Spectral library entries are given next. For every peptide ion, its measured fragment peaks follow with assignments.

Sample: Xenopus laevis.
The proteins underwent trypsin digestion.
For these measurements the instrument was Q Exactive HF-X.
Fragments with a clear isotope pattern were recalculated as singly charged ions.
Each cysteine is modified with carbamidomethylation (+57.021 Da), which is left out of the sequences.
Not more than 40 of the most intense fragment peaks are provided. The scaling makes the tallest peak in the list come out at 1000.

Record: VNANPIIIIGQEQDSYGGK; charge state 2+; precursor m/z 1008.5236
129.102 ... 452 y1-H2O
174.160 ... 602
183.149 ... 109 PI-CO internal
186.087 ... 104 NA internal
211.144 ... 131 PI internal
214.118 ... 267 b2
261.155 ... 111 y3
266.112 ... 61
272.171 ... 104
285.155 ... 164 b3
301.646 ... 231
324.227 ... 219 PII internal
325.186 ... 64 NPI internal
337.151 ... 76
343.548 ... 57
354.176 ... 98
399.197 ... 178 b4
437.311 ... 92 PIII internal
467.263 ... 63
479.223 ... 146 b5-NH3
509.308 ... 76
511.250 ... 134 y5
564.312 ... 102
592.308 ... 106 b6-NH3
609.333 ... 108 b6
626.275 ... 77 y6
705.391 ... 115 b7-NH3
722.414 ... 113 b7
737.309 ... 63 y7-NH3
754.337 ... 115 y7
883.375 ... 178 y8
910.430 ... 104
928.470 ... 85
1011.436 ... 84 y9
1068.457 ... 1000 y10
1181.541 ... 774 y11
1294.624 ... 831 y12
1407.711 ... 472 y13
1520.786 ... 98 y14
1617.837 ... 320 y15
Conf.: firm

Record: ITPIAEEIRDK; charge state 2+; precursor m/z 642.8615
101.071 ... 16
110.071 ... 44
120.081 ... 45
129.102 ... 73 y1-H2O
130.086 ... 15 y1-NH3
136.076 ... 28
142.122 ... 45
147.113 ... 22 y1
171.113 ... 15 TP-CO internal
175.119 ... 28
183.149 ... 239 PI-CO internal
187.144 ... 121 a2
199.108 ... 18 TP internal
211.144 ... 103 PI internal
215.139 ... 80 b2
221.129 ... 162
249.124 ... 15
254.150 ... 17
282.181 ... 35 PIA internal
294.181 ... 19 b3-H2O
301.634 ... 106
308.172 ... 16
411.223 ... 15 PIAE internal
471.746 ... 19
531.323 ... 45 y4
660.368 ... 42 y5
705.333 ... 15
706.338 ... 31
732.353 ... 33
789.410 ... 103 y6
843.424 ... 23 y7-NH3
860.447 ... 467 y7
892.400 ... 19
942.492 ... 34
973.531 ... 169 y8
978.459 ... 19
979.429 ... 28
1036.455 ... 236
1070.584 ... 1000 y9
1171.630 ... 74 y10
Conf.: firm